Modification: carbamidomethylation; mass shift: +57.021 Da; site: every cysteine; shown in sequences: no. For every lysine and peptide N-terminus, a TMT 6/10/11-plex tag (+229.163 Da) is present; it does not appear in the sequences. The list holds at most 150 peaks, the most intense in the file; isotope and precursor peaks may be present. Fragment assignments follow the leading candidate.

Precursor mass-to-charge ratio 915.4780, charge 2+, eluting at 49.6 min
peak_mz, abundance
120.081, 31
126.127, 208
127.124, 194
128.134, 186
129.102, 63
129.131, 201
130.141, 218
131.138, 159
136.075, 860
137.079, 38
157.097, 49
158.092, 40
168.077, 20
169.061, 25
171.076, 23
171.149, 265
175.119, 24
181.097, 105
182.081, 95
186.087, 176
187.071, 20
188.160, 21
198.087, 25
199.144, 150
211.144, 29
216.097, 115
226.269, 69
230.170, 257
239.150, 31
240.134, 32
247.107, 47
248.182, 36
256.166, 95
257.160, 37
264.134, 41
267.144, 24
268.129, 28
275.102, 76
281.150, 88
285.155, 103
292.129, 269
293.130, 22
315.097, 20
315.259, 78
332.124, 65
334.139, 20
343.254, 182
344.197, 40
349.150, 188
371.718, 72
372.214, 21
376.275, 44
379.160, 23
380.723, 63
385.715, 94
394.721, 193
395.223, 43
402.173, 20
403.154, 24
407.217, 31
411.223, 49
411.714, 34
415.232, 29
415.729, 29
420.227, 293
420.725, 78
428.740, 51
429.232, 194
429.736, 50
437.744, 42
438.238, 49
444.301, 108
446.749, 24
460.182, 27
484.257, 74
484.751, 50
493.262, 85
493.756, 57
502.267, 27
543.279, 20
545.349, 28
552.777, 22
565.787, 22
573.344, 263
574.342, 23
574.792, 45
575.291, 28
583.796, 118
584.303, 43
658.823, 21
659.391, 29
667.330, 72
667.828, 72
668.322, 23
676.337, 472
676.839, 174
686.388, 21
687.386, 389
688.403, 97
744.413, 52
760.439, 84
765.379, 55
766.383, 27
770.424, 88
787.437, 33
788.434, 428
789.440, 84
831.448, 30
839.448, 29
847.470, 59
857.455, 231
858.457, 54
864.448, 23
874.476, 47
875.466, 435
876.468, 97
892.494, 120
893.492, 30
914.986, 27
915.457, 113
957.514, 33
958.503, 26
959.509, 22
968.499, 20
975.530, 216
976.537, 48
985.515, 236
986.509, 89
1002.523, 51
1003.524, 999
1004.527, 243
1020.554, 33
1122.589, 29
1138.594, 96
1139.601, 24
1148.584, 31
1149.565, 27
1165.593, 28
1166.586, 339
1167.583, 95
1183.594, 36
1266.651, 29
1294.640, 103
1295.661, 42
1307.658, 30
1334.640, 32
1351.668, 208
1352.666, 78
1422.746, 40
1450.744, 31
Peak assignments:
ion	m/z
y1 +Y	182.08
y2 +V	281.15
b1 +I	343.25
b2 +T	444.30
b3 +E	573.34
b4 +N	687.39
b5 +T	788.43
b6 +S	875.47
b7 +Q	1003.52
b8 +Y	1166.59
b9 +Q	1294.64
b10 +G	1351.67
b11 +V	1450.74
b5-H2O	770.42
b6-H2O	857.46
b7-H2O	985.52
b8-H2O	1148.58
b8-NH3	1149.57
b10-NH3	1334.64
a1	315.26
a3	545.35
a4	659.39
a5	760.44
a6	847.47
a7	975.53
a8	1138.59
a9	1266.65
a11	1422.75
internal-GV-CO	129.10
internal-GV	157.10
internal-QG-CO	158.09
internal-VV-CO	171.15
internal-QG	186.09
internal-NT-H2O	198.09
internal-VV	199.14
internal-NT	216.10
internal-GVV	256.17
internal-QY-CO	264.13
internal-QGV	285.16
internal-QY	292.13
internal-YQG	349.15
internal-SQY	379.16
Imm-Y	136.08
cleaved tag	230.17
reporter	126.13
reporter	127.12
reporter	128.13
reporter	129.13
reporter	130.14
reporter	131.14
Imm-Y isotope	137.08
internal-QY isotope	293.13
b3 isotope	574.34
b5 isotope	789.44
b6-H2O isotope	858.46
b6 isotope	876.47
a7 isotope	976.54
b7 isotope	1004.53
a8 isotope	1139.60
b8 isotope	1167.58
b10 isotope	1352.67
Proposed peptides:
1. ITENTSQYQGVVVY (0.99)
Modifications: only the fixed ones; Calculated monoisotopic mass: 1828.9410 Da; Mass error: +0.3 ppm; Bond coverage: 13 of 13; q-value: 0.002; Source protein: 60S ribosome subunit biogenesis protein NIP7 homolog (NIP7, Q9Y221); Protein's organism: Homo sapiens

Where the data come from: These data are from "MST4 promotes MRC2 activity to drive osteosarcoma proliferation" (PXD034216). Derived from Homo sapiens. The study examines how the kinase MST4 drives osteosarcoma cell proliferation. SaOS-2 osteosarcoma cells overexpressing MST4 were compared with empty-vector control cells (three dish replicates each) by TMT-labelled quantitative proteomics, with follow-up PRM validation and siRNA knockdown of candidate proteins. Peptides were produced with trypsin as the protease. Instrument = Orbitrap Fusion; fragmentation = HCD.